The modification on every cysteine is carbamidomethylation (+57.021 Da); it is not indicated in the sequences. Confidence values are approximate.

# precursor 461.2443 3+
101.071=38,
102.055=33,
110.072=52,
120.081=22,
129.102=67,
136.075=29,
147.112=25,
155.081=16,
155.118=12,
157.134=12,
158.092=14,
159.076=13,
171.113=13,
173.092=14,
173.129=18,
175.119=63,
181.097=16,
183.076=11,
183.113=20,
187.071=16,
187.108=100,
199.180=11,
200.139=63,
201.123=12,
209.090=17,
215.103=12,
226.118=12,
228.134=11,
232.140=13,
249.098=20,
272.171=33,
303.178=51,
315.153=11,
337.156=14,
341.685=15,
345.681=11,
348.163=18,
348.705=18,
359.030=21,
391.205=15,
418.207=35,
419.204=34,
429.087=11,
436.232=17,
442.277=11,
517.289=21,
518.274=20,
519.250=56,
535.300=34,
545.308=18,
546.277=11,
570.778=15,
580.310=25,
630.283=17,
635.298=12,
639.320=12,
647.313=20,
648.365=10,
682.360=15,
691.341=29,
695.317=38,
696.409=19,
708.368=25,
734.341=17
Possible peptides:
#1 QHAVVLSQTDAGR: confident
Modified residues: none; Intensity explained: 36%; Bond coverage: 10 of 12; Protein match: Small-subunit processome Utp12 domain-containing protein (TGGT1_203370, S7W3Y0); Organism: Toxoplasma gondii; Measured neutral mass: 1380.711 Da; Stretches of unproven order: Q1-A3
Marked peaks: 101.071 = a_1, 110.072 = Imm-H, 158.092 = y_1-NH3, 175.119 = y_1, 232.140 = y_2, 249.098 = b_2-NH3, 303.178 = y_3, 315.153 = y_6-H2O++, 337.156 = b_3, 418.207 = y_4, 419.204 = b_4-NH3, 436.232 = b_4, 517.289 = b_5-H2O, 518.274 = b_5-NH3, 519.250 = y_5, 535.300 = b_5, 630.283 = y_6-NH3, 647.313 = y_6, 734.341 = y_7

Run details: Derived from Toxoplasma gondii GT1. RON4 immunoprecipitate run into SDS-PAGE gel, in-gel trypsin digestion, nanoLC (Easy nLC 1000, C18) on Q Exactive Plus Orbitrap. Proteins were subjected to digestion with trypsin. The data come from Q Exactive Plus.